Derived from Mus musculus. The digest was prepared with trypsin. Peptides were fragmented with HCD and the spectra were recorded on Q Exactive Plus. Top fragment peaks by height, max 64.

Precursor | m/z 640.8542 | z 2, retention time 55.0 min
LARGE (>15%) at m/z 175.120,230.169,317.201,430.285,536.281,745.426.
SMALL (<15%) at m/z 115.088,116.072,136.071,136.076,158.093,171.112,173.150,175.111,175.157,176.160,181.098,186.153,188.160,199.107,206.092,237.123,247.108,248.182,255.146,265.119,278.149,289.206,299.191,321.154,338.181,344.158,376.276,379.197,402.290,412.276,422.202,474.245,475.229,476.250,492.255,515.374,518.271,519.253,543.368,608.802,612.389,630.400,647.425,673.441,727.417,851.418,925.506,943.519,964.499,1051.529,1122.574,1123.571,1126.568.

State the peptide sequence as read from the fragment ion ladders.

At charge 2+, a precursor m/z of 640.8542 gives a neutral mass of 1279.694 Da.

For the y series, read from the C-terminus and start from water plus a proton (19.018):
y1 175.120: +156.102 = R
y2 338.181: +163.061 = Y
y4 536.281: +198.100 = perhaps P + T (order unknown)
y(n) 851.418: +315.137 = perhaps E + W (order unknown)
y(n) 964.499: +113.081 = L/I
Subtract the last y ion from the whole peptide (MH+): 316.20 = S with the terminal +229.16

The b ladder begins at 1.007 (a proton) and is read from the N-terminus:
b1 317.201: +316.194 = S with the terminal +229.16
b2 430.285: +113.084 = L/I
b3 543.368: +113.083 = L/I
b4 630.400: +87.032 = S
b5 745.426: +115.026 = D
b7 943.519: +198.093 = perhaps P + T (order unknown)
Delta (MH+ - H2O - last b): 319.17 = perhaps R + Y (order unknown)

Combined: [+229.1629]-SLLSD<198.093>YR. These steps give only the mass of each gap. Leu and Ile weigh the same, so both are written L.

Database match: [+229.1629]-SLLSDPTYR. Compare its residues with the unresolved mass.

- PT: calculated 198.100, observed 198.093
The peptide's calculated mass is 1279.698 Da.

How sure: very strong, 99%
Peak labels: 175.120: y(1) +R, 338.181: y(2) +Y, 536.281: y(4) +PT, 851.418: y(7) +LSD, 964.499: y(8) +L, 317.201: b(1) +[+229.1629]-S, 430.285: b(2) +L, 543.368: b(3) +L, 630.400: b(4) +S, 745.426: b(5) +D, 943.519: b(7) +PT, 158.093: y(1)-NH3, 321.154: y(2)-NH3, 422.202: y(3)-NH3, 518.271: y(4)-H2O, 519.253: y(4)-NH3, 474.245: y(8)-NH3^2, 412.276: b(2)-H2O, 612.389: b(4)-H2O, 727.417: b(5)-H2O, 289.206: a(1), 402.290: a(2), 515.374: a(3), 171.112: internal-PT-CO, 181.098: internal-PT-H2O, 199.107: internal-PT, 237.123: internal-TY-CO, 247.108: internal-TY-H2O, 265.119: internal-TY, 136.076: Imm-Y, 230.169: intact tag